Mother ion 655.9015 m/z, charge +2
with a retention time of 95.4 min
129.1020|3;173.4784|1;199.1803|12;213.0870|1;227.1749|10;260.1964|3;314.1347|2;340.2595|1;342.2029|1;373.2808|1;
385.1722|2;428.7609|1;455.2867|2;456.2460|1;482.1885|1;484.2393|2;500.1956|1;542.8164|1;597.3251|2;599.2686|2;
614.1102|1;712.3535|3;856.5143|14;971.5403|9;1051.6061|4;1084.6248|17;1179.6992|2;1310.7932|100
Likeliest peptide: LLLDPDTAVLKL, 0.99
Modifications: none; Calculated monoisotopic mass: 1309.7857 Da; Precursor mass error: +2.1 ppm; Matched intensity: 93%; Bond coverage: 6 of 11; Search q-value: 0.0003
Fragment matches:
199.18 a2
227.17 b2
260.20 y2
314.13 internal-PDT
340.26 b3
342.20 internal-LLD
373.28 y3
385.17 internal-PDTA
428.76 y8^2+
455.29 b4
484.24 internal-PDTAV
542.82 y10^2+
597.33 internal-PDTAVL
856.51 y8
971.54 y9
1051.61 b10
1084.62 y10
1179.70 b11
1310.79 parent

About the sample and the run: The sample material stems from Homo sapiens. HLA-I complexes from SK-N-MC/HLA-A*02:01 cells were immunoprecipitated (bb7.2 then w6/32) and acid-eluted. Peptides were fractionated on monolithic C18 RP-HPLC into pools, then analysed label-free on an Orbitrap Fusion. The sample: run type: fraction series; strain: SK-N-MC expressing HLA-A*02:01; material: cells; health: Ewing sarcoma; treatment: untreated; extract: HLA class I peptides (bb7.2 immunoprecipitation); fraction: 10. The peptides under study were measured in the absence of a protease digestion step. Source instrument: Orbitrap Fusion.